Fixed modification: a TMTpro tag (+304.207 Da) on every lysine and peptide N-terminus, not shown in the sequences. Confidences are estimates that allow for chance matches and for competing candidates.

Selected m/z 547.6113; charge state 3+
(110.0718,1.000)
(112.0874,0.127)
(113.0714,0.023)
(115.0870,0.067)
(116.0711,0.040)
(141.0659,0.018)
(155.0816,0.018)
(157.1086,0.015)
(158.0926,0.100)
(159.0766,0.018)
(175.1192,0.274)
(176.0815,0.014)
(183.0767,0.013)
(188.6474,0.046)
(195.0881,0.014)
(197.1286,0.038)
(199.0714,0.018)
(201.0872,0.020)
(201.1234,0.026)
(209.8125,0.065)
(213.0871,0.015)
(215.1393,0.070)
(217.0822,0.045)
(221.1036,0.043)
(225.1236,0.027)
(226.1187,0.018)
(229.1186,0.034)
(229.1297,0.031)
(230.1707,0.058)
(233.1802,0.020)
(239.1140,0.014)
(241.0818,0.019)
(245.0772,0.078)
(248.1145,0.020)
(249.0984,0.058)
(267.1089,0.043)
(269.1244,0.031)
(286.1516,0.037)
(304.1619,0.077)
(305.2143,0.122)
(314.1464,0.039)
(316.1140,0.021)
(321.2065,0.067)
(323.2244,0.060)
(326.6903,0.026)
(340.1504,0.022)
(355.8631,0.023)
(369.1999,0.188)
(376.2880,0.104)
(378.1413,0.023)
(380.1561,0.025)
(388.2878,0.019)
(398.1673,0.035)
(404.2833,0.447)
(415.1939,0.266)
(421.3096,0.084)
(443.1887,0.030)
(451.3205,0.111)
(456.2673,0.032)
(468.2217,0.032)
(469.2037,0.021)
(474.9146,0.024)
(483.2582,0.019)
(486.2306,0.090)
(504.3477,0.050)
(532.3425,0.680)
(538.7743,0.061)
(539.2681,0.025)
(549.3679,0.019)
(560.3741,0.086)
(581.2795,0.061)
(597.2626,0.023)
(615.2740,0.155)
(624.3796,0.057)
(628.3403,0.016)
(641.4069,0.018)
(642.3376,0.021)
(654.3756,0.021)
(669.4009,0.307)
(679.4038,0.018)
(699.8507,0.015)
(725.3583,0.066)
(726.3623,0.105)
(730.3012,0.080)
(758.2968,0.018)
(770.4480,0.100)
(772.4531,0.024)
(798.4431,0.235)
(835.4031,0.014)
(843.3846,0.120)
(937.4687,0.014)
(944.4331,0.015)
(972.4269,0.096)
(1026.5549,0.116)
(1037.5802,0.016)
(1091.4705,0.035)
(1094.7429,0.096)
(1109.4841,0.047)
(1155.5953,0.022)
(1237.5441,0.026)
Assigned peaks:
175.1192  y1 +R
286.1516  y2 +E(-h2o)
415.1939  y3 +E
486.2306  y4 +A
615.2740  y5 +E
730.3012  y6 +D
843.3846  y7 +L
972.4269  y8 +E
1109.4841  y9 +H
1237.5441  y10 +Q
404.2833  b1 +V
532.3425  b2 +Q
669.4009  b3 +H
798.4431  b4 +E
456.2673  b5^2 +L
1026.5549  b6 +D
1155.5953  b7 +E
157.1086  y1-H2O
158.0926  y1-NH3
269.1244  y2-NH3
398.1673  y3-NH3
468.2217  y4-H2O
469.2037  y4-NH3
597.2626  y5-H2O
1091.4705  y9-H2O
326.6903  b3-NH3^2
376.2880  a1
504.3477  a2
641.4069  a3
770.4480  a4
183.0767  internal EA-H2O
201.0872  internal EA
201.1234  internal LD-CO
213.0871  internal EE(-h2o)-CO
217.0822  internal DE-CO
229.1186  internal LD
239.1140  internal HE-CO
241.0818  internal EE(-h2o)
245.0772  internal DE
249.0984  internal HE-H2O
267.1089  internal HE
316.1140  internal DEA
110.0718  Imm-H
112.0874  Imm-R-NH3
305.2143  tag ion
Matches: {"VQHELDEAEE(-h2o)R": "50%", "VQHELDEAE(-h2o)ER": "40%"}
Measured neutral mass: 1639.812 Da

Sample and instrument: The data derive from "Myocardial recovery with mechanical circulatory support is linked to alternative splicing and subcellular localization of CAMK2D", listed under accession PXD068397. organism=Homo sapiens. The proteins had been digested by trypsin. The mass spectrometer was Q Exactive HF-X. The peak lists were processed by MaxQuant, which moves fragments of known charge to their 1+ m/z.